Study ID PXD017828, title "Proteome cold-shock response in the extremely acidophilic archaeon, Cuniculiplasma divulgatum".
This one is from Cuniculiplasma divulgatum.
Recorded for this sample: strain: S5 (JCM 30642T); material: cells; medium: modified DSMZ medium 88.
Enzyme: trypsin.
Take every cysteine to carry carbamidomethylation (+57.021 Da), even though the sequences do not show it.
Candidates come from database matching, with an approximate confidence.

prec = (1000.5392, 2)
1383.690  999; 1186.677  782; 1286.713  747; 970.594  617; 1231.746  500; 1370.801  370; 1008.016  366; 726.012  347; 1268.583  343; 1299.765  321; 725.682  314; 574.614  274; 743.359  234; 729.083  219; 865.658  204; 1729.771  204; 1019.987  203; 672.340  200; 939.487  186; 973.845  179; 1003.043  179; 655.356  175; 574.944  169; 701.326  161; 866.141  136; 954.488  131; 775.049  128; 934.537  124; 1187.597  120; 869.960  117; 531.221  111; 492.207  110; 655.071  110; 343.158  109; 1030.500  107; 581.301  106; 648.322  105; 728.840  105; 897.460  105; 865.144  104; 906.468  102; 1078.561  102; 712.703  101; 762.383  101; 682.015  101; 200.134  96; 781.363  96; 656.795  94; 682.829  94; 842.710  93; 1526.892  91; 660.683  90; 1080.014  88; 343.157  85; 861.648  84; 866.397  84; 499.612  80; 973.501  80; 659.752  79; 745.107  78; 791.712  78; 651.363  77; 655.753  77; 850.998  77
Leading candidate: DINMGVAIDTPSGLTVAVVK (highly likely)
Modifications: none; Formula: C87H150N22O29S; Calculated mass: 1999.0660 Da; Mass error: -1.1 ppm; Matched intensity: 23%; Observed mass: 1999.064 Da; Residues whose order the peaks leave open: D1-N3, D9-T10, P11-K20
Fragment ions:
1383.690  999 none; 1186.677  782 y12; 1286.713  747 none; 970.594  617 y10; 1231.746  500 none; 1370.801  370 y14; 1008.016  366 none; 726.012  347 none; 1268.583  343 none; 1299.765  321 y13; 725.682  314 none; 574.614  274 none; 743.359  234 none; 729.083  219 none; 865.658  204 none; 1729.771  204 none; 1019.987  203 none; 672.340  200 none; 939.487  186 none; 973.845  179 none; 1003.043  179 none; 655.356  175 none; 574.944  169 none; 701.326  161 b7; 866.141  136 none; 954.488  131 none; 775.049  128 none; 934.537  124 y19-NH3^2; 1187.597  120 none; 869.960  117 none; 531.221  111 b5; 492.207  110 none; 655.071  110 none; 343.158  109 b3; 1030.500  107 b10; 581.301  106 none; 648.322  105 none; 728.840  105 none; 897.460  105 none; 865.144  104 none; 906.468  102 none; 1078.561  102 none; 712.703  101 none; 762.383  101 none; 682.015  101 none; 200.134  96 none; 781.363  96 none; 656.795  94 none; 682.829  94 none; 842.710  93 none; 1526.892  91 y16; 660.683  90 none; 1080.014  88 none; 343.157  85 none; 861.648  84 none; 866.397  84 none; 499.612  80 none; 973.501  80 none; 659.752  79 none; 745.107  78 none; 791.712  78 none; 651.363  77 none; 655.753  77 none; 850.998  77 none